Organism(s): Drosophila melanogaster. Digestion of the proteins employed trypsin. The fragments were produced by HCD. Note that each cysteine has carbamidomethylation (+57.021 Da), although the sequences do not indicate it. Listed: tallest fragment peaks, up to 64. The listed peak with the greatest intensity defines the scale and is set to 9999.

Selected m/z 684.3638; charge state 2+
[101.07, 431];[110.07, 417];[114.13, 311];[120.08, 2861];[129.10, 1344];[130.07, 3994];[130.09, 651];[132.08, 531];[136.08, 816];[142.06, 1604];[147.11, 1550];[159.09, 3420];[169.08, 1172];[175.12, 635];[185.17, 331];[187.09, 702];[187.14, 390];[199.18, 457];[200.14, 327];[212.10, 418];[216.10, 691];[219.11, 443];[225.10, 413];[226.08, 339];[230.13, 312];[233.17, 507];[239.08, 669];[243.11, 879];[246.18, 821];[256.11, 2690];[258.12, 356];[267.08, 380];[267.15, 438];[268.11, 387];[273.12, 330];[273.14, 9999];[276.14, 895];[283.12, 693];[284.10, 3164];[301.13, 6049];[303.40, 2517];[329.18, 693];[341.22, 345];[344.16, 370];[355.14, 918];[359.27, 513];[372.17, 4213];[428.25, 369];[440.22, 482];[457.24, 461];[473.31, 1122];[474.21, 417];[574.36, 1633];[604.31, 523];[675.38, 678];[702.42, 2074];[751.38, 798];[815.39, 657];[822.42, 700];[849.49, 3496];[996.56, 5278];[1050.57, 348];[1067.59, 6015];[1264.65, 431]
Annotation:
| m/z | ion |
|---|---|
| 273.14 | a2 |
| 301.13 | b2 |
| 1067.59 | y9 |
| 996.56 | y8 |
| 372.17 | b3 |
| 849.49 | y7 |
| 159.09 | imm W |
| 284.10 | b2-NH3 |
| 120.08 | imm F |
| 702.42 | y6 |
| 574.36 | y5 |
| 147.11 | y1 |
| 129.10 | y1-H2O |
| 473.31 | y4 |
| 355.14 | b3-NH3 |
| 276.14 | int FQ |
| 246.18 | y2 |
| 283.12 | b2-H2O |
| 329.18 | int TNL |
| 216.10 | int TN |
| 130.09 | y1-NH3 |
| 359.27 | y3 |
| 457.24 | int QTNL |
| 219.11 | int AF |
| 101.07 | imm Q |
| 344.16 | int QTN |
| 428.25 | int TNLV |
| 258.12 | int WA |
| 1050.57 | y9-NH3 |
| 230.13 | int WA-CO |
Possible peptides:
1. NWAFFQTNLVK [0.99]
Modified residues: none
Cleavages seen: 9 of 10
Measured neutral mass: 1366.713 Da